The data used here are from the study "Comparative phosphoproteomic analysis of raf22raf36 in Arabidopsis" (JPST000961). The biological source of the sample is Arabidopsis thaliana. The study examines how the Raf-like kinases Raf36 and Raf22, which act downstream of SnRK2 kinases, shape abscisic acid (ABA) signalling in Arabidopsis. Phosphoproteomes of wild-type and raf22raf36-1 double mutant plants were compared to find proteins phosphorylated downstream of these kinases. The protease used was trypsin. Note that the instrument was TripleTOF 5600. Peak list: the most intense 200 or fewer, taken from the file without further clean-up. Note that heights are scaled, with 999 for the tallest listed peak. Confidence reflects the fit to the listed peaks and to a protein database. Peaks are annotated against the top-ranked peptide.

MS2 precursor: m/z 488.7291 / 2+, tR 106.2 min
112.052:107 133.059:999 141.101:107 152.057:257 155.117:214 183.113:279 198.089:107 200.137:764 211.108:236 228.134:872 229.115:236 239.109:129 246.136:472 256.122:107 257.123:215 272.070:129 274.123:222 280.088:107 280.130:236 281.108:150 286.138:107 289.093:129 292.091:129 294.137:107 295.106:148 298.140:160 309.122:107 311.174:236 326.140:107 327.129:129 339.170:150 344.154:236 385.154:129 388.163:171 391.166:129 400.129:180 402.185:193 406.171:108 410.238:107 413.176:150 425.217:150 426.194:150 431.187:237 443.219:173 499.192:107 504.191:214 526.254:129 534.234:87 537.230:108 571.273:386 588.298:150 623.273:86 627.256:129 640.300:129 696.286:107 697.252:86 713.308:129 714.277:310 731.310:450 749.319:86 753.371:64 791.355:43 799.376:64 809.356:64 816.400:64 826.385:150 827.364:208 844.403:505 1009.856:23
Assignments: 133.059 = y1 +N, 406.171 = y3 +C[+57.0215]L, 534.234 = y4 +Q, 749.319 = y6 +SQ, 228.134 = b2 +NL, 443.219 = b4 +SQ, 571.273 = b5 +Q, 731.310 = b6 +C[+57.0215], 844.403 = b7 +L, 229.115 = y2-NH3, 388.163 = y3-H2O, 211.108 = b2-NH3, 298.140 = b3-NH3, 425.217 = b4-H2O, 426.194 = b4-NH3, 713.308 = b6-H2O, 714.277 = b6-NH3, 826.385 = b7-H2O, 827.364 = b7-NH3, 200.137 = a2, 816.400 = a7, 257.123 = QQ internal, 289.093 = QC[+57.0215] internal, 344.154 = SQQ internal
Proposed sequence: NLSQQC[+57.0215]LN
Match confidence: 90%
Formula: C38H65N13O15S
Precursor mass error: -0.7 ppm
Intensity explained: 52%
Bonds covered: 5 of 7
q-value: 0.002
Cleavage: one end was not made by the enzyme
Order not shown by the fragments: N1-L2, S3-Q4